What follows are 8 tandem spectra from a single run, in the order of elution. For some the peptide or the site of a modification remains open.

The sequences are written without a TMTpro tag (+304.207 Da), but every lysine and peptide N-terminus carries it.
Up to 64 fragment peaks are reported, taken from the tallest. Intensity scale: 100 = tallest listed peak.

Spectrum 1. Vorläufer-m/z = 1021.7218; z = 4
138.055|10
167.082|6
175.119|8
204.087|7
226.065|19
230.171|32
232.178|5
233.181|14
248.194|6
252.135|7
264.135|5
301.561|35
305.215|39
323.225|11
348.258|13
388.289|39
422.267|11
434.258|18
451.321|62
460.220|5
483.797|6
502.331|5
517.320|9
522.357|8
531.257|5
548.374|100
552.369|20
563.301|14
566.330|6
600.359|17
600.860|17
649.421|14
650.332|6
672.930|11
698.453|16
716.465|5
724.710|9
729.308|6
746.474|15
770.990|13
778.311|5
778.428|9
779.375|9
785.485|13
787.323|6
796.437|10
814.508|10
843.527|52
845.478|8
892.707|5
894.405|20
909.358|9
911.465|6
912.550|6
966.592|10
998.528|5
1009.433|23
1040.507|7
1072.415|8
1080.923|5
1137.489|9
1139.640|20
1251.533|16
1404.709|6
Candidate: EESEDDQNHS(ph)DEDNTEVSPVKS(ph)PPTPK as its M+1 isotope
Probability: 0.80
Not ruled out: EESEDDQNHSDEDNT(ph)EVSPVKS(ph)PPTPK as its M+1 isotope [0.15]
Too few site-determining ions to place the modification firmly.
Measured neutral mass: 4082.858 Da (M+1 peak)
Annotation, assuming the first: 451.321 [y1], 548.374 [y2], 649.421 [y3], 746.474 [y4], 843.527 [y5], 422.267 [y5++], 434.258 [b1], 563.301 [b2], 650.332 [b3], 779.375 [b4], 894.405 [b5], 1009.433 [b6], 1137.489 [b7], 1251.533 [b8], 912.550 [y6-H3PO4], 672.930 [y7-H3PO4++], 770.990 [y9-H3PO4++], 814.508 [y10-H3PO4++], 729.308 [b10-H3PO4++], 1080.923 [b16-H3PO4++], 716.465 [internal-SPVK], 305.215 [whole tag]

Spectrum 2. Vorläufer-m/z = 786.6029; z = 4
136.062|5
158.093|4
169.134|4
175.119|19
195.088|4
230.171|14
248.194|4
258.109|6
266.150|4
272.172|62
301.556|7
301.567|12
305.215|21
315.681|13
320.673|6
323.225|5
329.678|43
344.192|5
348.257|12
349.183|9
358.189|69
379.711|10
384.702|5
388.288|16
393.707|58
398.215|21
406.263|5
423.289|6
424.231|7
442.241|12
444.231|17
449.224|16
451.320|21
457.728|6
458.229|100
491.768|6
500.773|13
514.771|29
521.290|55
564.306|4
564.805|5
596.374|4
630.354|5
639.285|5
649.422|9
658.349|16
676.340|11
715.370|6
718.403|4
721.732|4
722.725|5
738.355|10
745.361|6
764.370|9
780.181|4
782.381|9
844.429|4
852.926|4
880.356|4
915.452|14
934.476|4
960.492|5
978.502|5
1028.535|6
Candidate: TDHGAEIVY(ph)KS(ph)PVVS(ph)GDTS(ph)PR
Probability: 0.85
Not ruled out: TDHGAEIVY(ph)KS(ph)PVVS(ph)GDT(ph)SPR [0.10]
Too few site-determining ions to place the modification firmly.
Molecular formula: C111[13C]14H205N29[15N]4O52P4
Error: +3.6 ppm
Measured neutral mass: 3142.382 Da
Order taken from the database: Y9-S19
Annotation, assuming the first: 175.119 [y1], 272.172 [y2], 406.263 [b1], 521.290 [b2], 658.349 [b3], 329.678 [b3++], 715.370 [b4], 358.189 [b4++], 393.707 [b5++], 915.452 [b6], 458.229 [b6++], 1028.535 [b7], 514.771 [b7++], 564.306 [b8++], 158.093 [y1-NH3], 442.241 [y4-H3PO4], 880.356 [y8-H3PO4], 320.673 [b3-H2O++], 349.183 [b4-H2O++], 384.702 [b5-H2O++], 449.224 [b6-H2O++], 630.354 [a3], 195.088 [internal-HG], 258.109 [internal-GAE], 676.340 [internal-Y(ph)K], 305.215 [whole tag], 564.805 [b8++ iso1]

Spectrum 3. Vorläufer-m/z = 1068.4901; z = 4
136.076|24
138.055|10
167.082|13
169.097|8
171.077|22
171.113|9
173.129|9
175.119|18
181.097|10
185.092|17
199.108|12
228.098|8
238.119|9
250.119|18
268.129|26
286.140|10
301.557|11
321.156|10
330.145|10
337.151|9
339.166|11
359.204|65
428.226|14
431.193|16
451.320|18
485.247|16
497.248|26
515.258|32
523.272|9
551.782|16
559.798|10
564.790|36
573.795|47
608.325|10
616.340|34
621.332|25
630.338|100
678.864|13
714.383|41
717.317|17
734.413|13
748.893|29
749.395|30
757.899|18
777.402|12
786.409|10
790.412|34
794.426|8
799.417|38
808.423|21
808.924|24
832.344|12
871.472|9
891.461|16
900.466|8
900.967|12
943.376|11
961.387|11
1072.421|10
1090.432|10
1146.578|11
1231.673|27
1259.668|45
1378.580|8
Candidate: SRGEHSSTLPASTPSYTSGTSPTSLSSLEEDSDSS(ph)PSR as its M+2 isotope
Probability: 0.85
Molecular formula: C165[13C]7H276N47[15N]2O75P
Measured neutral mass: 4269.931 Da (M+2 peak)
Order taken from the database: S1-E4, P14-S15, Y16-S35, P36-S37
Annotation: 175.119 [y1], 359.204 [y3], 734.413 [b4], 871.472 [b5], 523.272 [b7++], 1146.578 [b8], 573.795 [b8++], 1259.668 [b9], 630.338 [b9++], 678.864 [b10++], 714.383 [b11++], 757.899 [b12++], 808.423 [b13++], 900.466 [b15++], 428.226 [y4-H3PO4], 515.258 [y5-H3PO4], 717.317 [y7-H3PO4], 832.344 [y8-H3PO4], 961.387 [y9-H3PO4], 1090.432 [y10-H3PO4], 564.790 [b8-H2O++], 621.332 [b9-H2O++], 748.893 [b12-H2O++], 799.417 [b13-H2O++], 891.461 [b15-H2O++], 1231.673 [a9], 167.082 [internal-PS-H2O], 169.097 [internal-PA], 171.113 [internal-TP-CO], 181.097 [internal-TP-H2O], 185.092 [internal-PS], 199.108 [internal-TP], 268.129 [internal-STP-H2O], 286.140 [internal-STP], 136.076 [Imm-Y], 749.395 [b12-H2O++ iso1], 808.924 [b13++ iso1], 900.967 [b15++ iso1]

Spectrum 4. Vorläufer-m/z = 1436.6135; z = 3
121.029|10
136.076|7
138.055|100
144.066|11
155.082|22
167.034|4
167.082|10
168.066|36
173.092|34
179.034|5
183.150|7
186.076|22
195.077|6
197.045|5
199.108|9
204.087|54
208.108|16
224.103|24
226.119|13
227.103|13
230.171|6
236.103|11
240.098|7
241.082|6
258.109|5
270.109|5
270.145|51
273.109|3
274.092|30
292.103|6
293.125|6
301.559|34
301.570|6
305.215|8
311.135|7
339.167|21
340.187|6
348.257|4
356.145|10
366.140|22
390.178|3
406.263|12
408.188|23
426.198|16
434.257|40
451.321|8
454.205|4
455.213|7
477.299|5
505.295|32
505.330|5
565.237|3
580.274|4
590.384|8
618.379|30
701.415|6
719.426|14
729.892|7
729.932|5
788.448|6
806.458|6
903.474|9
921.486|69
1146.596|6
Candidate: EALTSDPQNNQEQGSYPEEGSDTPLEDSATDTASS(ph)PGP as its M+2 isotope
Probability: 0.25
Not ruled out: EALTSDPQNN(deam)QEQGSYPEEGSDTPLEDSATDTASS(ph)PGP as its M+1 isotope [0.25]; EALTSDPQN(deam)NQEQGSYPEEGSDTPLEDSATDTASS(ph)PGP as its M+1 isotope [0.20]; EALTSDPQNNQEQ(deam)GSYPEEGSDTPLEDSATDTASS(ph)PGP as its M+1 isotope [0.05]
The extra dalton could be deamidation or an isotope peak.
Measured neutral mass: 4306.819 Da (M+2 peak)
Annotation, assuming the first: 173.092 [y2], 270.145 [y3], 434.257 [b1], 505.295 [b2], 618.379 [b3], 719.426 [b4], 806.458 [b5], 921.486 [b6], 1146.596 [b8], 155.082 [y2-H2O], 339.167 [y4-H3PO4], 426.198 [y5-H3PO4], 701.415 [b4-H2O], 788.448 [b5-H2O], 903.474 [b6-H2O], 406.263 [a1], 477.299 [a2], 590.384 [a3], 340.187 [internal-PLE], 356.145 [internal-PEE], 454.205 [internal-PQNN], 455.213 [internal-PLED], 136.076 [Imm-Y], 305.215 [whole tag]

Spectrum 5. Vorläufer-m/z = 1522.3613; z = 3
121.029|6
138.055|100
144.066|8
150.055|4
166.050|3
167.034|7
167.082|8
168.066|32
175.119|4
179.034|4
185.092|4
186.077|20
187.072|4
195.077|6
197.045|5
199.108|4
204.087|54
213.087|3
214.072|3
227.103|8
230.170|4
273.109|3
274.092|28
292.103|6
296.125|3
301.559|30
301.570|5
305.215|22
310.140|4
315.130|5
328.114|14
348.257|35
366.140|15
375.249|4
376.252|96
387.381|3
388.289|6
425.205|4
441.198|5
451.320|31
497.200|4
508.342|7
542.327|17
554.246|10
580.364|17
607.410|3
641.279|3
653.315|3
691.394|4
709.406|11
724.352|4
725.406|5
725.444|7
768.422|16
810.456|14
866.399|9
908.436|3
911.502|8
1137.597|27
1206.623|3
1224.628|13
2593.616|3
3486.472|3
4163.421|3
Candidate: APS(ph)PEPPTEEVAAETNST(ph)PDDLEAQDALSPETTEEK as its M+1 isotope
Probability: 0.50
Not ruled out: APS(ph)PEPPTEEVAAETNS(ph)TPDDLEAQDALSPETTEEK as its M+1 isotope [0.20]; APS(ph)PEPPTEEVAAET(ph)NSTPDDLEAQDALSPETTEEK as its M+1 isotope [0.10]; APS(ph)PEPPT(ph)EEVAAETNSTPDDLEAQDALSPETTEEK as its M+1 isotope [0.05]
Too few site-determining ions to place the modification firmly.
Measured neutral mass: 4564.062 Da (M+1 peak)
Annotation, assuming the first: 451.320 [y1], 580.364 [y2], 709.406 [y3], 810.456 [y4], 911.502 [y5], 1137.597 [y7], 1224.628 [y8], 376.252 [b1], 866.399 [b5], 691.394 [y3-H2O], 1206.623 [y8-H2O], 542.327 [b3-H3PO4], 768.422 [b5-H3PO4], 348.257 [a1], 315.130 [internal-AQD], 328.114 [internal-PDD], 425.205 [internal-EPPT], 441.198 [internal-PDDL], 554.246 [internal-PPTEE], 641.279 [internal-PDDLEA], 653.315 [internal-PPTEEV], 305.215 [whole tag]

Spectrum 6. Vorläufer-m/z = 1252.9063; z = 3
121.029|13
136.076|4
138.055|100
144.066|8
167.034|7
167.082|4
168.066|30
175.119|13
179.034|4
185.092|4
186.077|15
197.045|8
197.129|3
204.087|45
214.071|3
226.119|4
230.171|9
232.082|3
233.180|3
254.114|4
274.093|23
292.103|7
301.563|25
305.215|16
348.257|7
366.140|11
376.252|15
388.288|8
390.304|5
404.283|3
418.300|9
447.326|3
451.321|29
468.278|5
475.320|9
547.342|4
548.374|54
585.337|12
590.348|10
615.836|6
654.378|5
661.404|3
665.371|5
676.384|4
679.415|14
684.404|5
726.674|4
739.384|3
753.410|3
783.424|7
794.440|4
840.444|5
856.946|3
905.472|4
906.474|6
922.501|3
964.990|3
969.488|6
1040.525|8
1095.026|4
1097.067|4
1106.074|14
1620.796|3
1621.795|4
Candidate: LEETEVRS(ph)VASNQSEMEYS(ph)SLQDMPK as its M+1 isotope
Probability: 0.25
Not ruled out: LEETEVRS(ph)VASNQSEMEYSS(ph)LQDMPK as its M+1 isotope [0.20]; LEETEVRS(ph)VASNQS(ph)EMEYSSLQDMPK as its M+1 isotope [0.10]; LEETEVRS(ph)VAS(ph)NQSEMEYSSLQDMPK as its M+1 isotope [0.10]
Too few site-determining ions to place the modification firmly.
Measured neutral mass: 3755.697 Da (M+1 peak)
Annotation, assuming the first: 451.321 [y1], 548.374 [y2], 679.415 [y3], 794.440 [y4], 922.501 [y5], 418.300 [b1], 547.342 [b2], 676.384 [b3], 906.474 [b5], 661.404 [y3-H2O], 905.472 [y5-NH3], 615.836 [b8-H3PO4++], 665.371 [b9-H3PO4++], 390.304 [a1], 136.076 [Imm-Y], 305.215 [whole tag]

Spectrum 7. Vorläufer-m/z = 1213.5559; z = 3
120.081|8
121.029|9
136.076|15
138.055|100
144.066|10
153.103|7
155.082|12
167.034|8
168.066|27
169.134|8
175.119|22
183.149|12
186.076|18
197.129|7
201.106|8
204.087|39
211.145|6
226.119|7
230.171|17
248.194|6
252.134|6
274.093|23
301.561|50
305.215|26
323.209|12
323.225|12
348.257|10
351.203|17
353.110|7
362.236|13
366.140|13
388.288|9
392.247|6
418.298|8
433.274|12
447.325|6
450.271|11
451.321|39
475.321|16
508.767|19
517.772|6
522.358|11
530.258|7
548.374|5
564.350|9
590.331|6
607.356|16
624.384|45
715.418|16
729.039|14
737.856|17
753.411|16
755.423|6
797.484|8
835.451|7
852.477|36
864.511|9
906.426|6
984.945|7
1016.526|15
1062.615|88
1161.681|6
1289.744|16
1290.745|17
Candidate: QRGS(ph)WDSQQDGSGYES(ph)DGAVPLPMPGPVVR as its M+2 isotope
Probability: 0.30
Not ruled out: QRGS(ph)WDSQQDGS(ph)GYESDGAVPLPMPGPVVR as its M+2 isotope [0.25]; QRGS(ph)WDSQQDGSGY(ph)ESDGAVPLPMPGPVVR as its M+2 isotope [0.25]
Too few site-determining ions to place the modification firmly.
Measured neutral mass: 3637.646 Da (M+2 peak)
Annotation, assuming the first: 175.119 [y1], 624.384 [y6], 755.423 [y7], 852.477 [y8], 1062.615 [y10], 1161.681 [y11], 1289.744 [y13], 433.274 [b1], 607.356 [y6-NH3], 835.451 [y8-NH3], 715.418 [b4-H3PO4], 1016.526 [b6-H3PO4], 508.767 [b6-H3PO4++], 737.856 [b10-H3PO4++], 252.134 [internal-PGP], 351.203 [internal-PGPV], 450.271 [internal-PGPVV], 136.076 [Imm-Y], 305.215 [whole tag], 1290.745 [y13 iso1]

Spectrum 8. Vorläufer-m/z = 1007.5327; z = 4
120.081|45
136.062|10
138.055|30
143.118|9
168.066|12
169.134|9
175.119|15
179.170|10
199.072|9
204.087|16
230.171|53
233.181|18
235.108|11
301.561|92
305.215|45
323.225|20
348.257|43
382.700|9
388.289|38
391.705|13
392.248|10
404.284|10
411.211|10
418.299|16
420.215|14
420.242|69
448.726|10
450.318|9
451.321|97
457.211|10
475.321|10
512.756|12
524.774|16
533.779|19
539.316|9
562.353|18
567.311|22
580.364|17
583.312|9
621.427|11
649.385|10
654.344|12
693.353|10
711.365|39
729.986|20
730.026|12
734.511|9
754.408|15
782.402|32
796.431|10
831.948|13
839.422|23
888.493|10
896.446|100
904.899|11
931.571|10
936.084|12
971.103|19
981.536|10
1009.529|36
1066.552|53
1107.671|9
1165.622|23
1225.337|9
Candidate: DFSGAGGIGVFSESSSVASKLS(ph)SKS(ph)EK as its M+2 isotope
Probability: 0.10
Not ruled out: DFSGAGGIGVFSESSS(ph)VASKLSSKS(ph)EK as its M+2 isotope [0.10]; DFSGAGGIGVFSES(ph)SSVASKLSSKS(ph)EK as its M+2 isotope [0.10]; DFSGAGGIGVFS(ph)ESSSVASKLSSKS(ph)EK as its M+2 isotope [0.10]
Too few site-determining ions to place the modification firmly.
Measured neutral mass: 4026.102 Da (M+2 peak)
Annotation, assuming the first: 451.321 [y1], 580.364 [y2], 420.242 [b1], 567.311 [b2], 654.344 [b3], 711.365 [b4], 782.402 [b5], 839.422 [b6], 896.446 [b7], 1009.529 [b8], 1066.552 [b9], 1165.622 [b10], 562.353 [y2-H2O], 649.385 [y3-H3PO4], 981.536 [y8-NH3++], 693.353 [b4-H2O], 392.248 [a1], 539.316 [a2], 754.408 [a5], 235.108 [internal-FS], 120.081 [Imm-F], 305.215 [whole tag]

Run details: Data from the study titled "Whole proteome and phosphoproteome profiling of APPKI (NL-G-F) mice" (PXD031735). Sample source (organism): Mus musculus. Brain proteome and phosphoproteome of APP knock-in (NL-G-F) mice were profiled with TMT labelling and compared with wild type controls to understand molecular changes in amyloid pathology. Recorded for this sample: material: brain. The protease used was trypsin. Instrument: Q Exactive HF; fragmentation: HCD.